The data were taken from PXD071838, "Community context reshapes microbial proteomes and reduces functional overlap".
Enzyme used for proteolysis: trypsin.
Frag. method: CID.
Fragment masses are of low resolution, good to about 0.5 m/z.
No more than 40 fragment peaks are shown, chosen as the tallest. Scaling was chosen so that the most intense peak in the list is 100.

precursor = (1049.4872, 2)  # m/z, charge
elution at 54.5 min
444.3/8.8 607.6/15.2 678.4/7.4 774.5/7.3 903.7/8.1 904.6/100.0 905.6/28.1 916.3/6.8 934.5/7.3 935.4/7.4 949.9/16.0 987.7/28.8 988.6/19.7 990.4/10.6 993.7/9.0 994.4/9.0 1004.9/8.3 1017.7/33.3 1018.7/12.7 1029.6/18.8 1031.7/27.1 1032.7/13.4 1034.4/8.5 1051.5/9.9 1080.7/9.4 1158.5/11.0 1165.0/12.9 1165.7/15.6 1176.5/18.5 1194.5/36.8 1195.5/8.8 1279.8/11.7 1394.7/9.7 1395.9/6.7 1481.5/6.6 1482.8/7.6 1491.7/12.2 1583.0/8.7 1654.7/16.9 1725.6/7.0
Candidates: {"LSEGETSDDIM[+15.9949]PEAYAVVR": 0.99}
PTMs: oxidation on M11
Calculated monoisotopic mass: 2096.9572 Da
Mass error: +1.3 ppm
Matched intensity: 56%
Backbone bonds with an ion: 11 of 18
Protein: Protein translocase subunit SecA (secA, A0A1M5ZS08)
Location: 52-70
Protein's organism: Butyrivibrio fibrisolvens
Assigned peaks:
444.3/8.8[y4] 607.6/15.2[y5] 678.4/7.4[y6] 774.5/7.3[n/a] 903.7/8.1[n/a] 904.6/100.0[y8] 905.6/28.1[y8 iso1] 916.3/6.8[b9-H2O] 934.5/7.3[b9] 935.4/7.4[n/a] 949.9/16.0[n/a] 987.7/28.8[n/a] 988.6/19.7[n/a] 990.4/10.6[n/a] 993.7/9.0[n/a] 994.4/9.0[n/a] 1004.9/8.3[n/a] 1017.7/33.3[n/a] 1018.7/12.7[n/a] 1029.6/18.8[b10-H2O] 1031.7/27.1[n/a] 1032.7/13.4[n/a] 1034.4/8.5[y9-NH3] 1051.5/9.9[y9] 1080.7/9.4[n/a] 1158.5/11.0[n/a] 1165.0/12.9[n/a] 1165.7/15.6[n/a] 1176.5/18.5[b11-H2O] 1194.5/36.8[b11] 1195.5/8.8[b11 iso1] 1279.8/11.7[y11] 1394.7/9.7[y12] 1395.9/6.7[n/a] 1481.5/6.6[y13] 1482.8/7.6[n/a] 1491.7/12.2[b14] 1583.0/8.7[y14] 1654.7/16.9[b15] 1725.6/7.0[b16]